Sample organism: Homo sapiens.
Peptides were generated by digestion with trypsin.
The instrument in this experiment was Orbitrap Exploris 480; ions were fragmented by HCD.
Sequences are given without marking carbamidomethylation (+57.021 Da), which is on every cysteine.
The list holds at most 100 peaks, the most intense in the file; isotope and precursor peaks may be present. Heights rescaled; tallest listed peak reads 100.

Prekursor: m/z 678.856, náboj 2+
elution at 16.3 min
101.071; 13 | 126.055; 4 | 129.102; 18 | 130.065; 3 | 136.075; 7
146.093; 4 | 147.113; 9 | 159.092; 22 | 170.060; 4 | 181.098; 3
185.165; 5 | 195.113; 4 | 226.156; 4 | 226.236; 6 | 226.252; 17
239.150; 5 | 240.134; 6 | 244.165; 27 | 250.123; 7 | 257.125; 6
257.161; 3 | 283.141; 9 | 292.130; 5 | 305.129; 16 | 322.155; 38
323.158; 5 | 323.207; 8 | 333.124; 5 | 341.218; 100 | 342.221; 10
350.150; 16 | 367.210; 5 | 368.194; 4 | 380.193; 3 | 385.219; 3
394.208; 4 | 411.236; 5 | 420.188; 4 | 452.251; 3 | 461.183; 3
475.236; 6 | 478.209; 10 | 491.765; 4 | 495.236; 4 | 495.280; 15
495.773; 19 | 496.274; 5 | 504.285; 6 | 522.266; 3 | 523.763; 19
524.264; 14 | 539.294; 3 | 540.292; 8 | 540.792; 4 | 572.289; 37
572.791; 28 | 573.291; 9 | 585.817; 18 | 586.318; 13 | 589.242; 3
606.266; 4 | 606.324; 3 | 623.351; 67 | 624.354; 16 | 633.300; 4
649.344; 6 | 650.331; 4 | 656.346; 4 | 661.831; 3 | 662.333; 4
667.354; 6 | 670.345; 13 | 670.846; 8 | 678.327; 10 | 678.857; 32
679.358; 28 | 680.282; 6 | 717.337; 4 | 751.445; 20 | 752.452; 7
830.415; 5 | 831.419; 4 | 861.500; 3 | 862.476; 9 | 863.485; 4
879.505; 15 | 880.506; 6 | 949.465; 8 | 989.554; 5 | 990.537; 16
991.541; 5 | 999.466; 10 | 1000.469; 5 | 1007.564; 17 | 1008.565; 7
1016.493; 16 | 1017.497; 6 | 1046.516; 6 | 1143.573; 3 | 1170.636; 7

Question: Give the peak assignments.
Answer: 101.071 -> imm(Q) | 129.102 -> y1-H2O | 136.075 -> imm(Y) | 147.113 -> y1 | 159.092 -> imm(W) | 195.113 -> int(PP) | 226.156 -> y2-H2O | 244.165 -> y2 | 257.125 -> int(QQ) | 257.161 -> int(QK) | 283.141 -> int(PGQ) | 292.130 -> int(YQ) | 322.155 -> a2 | 323.158 -> a2 isotope | 323.207 -> y3-H2O | 341.218 -> y3 | 342.221 -> y3 isotope | 350.150 -> b2 | 380.193 -> int(PGQP) | 385.219 -> int(QQK) | 411.236 -> int(QKPG) | 420.188 -> int(YQQ) | 452.251 -> y4-NH3 | 461.183 -> b3-NH3 | 478.209 -> b3 | 495.773 -> y9-NH3²⁺ | 496.274 -> y9-NH3²⁺ isotope | 504.285 -> y9²⁺ | 585.817 -> y10²⁺ | 586.318 -> y10²⁺ isotope | 589.242 -> b4-NH3 | 606.266 -> b4 | 606.324 -> y6-NH3 | 623.351 -> y6 | 624.354 -> y6 isotope | 670.345 -> precursor-NH3²⁺ | 670.846 -> precursor-NH3²⁺ isotope | 678.857 -> precursor²⁺ | 679.358 -> precursor²⁺ isotope | 717.337 -> b5-NH3 | 751.445 -> y7 | 752.452 -> y7 isotope | 862.476 -> y8-NH3 | 863.485 -> y8-NH3 isotope | 879.505 -> y8 | 880.506 -> y8 isotope | 990.537 -> y9-NH3 | 991.541 -> y9-NH3 isotope | 999.466 -> b8-NH3 | 1000.469 -> b8-NH3 isotope | 1007.564 -> y9 | 1008.565 -> y9 isotope | 1016.493 -> b8 | 1017.497 -> b8 isotope | 1170.636 -> y10

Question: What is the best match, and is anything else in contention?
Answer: WYQQKPGQPPK
Confidence: high

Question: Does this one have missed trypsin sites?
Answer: No site was missed.